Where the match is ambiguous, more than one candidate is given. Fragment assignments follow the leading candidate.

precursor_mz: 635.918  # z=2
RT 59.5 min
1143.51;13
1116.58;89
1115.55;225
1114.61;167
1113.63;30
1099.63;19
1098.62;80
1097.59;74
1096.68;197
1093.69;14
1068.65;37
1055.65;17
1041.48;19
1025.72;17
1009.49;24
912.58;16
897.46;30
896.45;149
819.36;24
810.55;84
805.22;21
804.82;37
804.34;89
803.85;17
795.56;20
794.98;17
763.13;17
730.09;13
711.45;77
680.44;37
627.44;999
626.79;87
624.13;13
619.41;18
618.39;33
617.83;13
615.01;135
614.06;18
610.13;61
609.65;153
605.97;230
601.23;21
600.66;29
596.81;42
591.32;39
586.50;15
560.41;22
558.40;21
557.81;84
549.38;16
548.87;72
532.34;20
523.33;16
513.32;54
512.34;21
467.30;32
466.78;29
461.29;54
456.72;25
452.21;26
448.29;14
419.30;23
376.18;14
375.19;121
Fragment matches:
b1	461.29
b2	560.41
precursor-H2O++	626.79
y8	810.55
b8	1096.68
b8 isotope	1097.59
Best hit: (tmtpro)-RVPALALAR
Est. probability: 95%
PTMs: a TMTpro tag on the N-terminus; Theoretical neutral mass: 1269.8206 Da; Matched intensity: 12%; Bonds covered: 3 of 8; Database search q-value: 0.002; Protein: Oxidoreductase (KY5_6929, A0A291QK96); Species: Streptomyces formicae; Measured neutral mass: 1269.821 Da; Residues the ladder does not order: P3-A8

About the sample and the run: Sample species: Streptomyces formicae. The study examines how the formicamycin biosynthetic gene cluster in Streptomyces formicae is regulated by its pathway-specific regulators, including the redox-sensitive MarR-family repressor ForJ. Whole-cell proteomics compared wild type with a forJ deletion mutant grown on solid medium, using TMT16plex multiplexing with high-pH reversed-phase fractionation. Conditions of this sample: material: whole-cell biomass; medium: SFM agar; time: 5 days growth. Cleaved with trypsin. Acquired on Orbitrap Eclipse with CID. The fragment scans are low resolution (about ±0.5 m/z).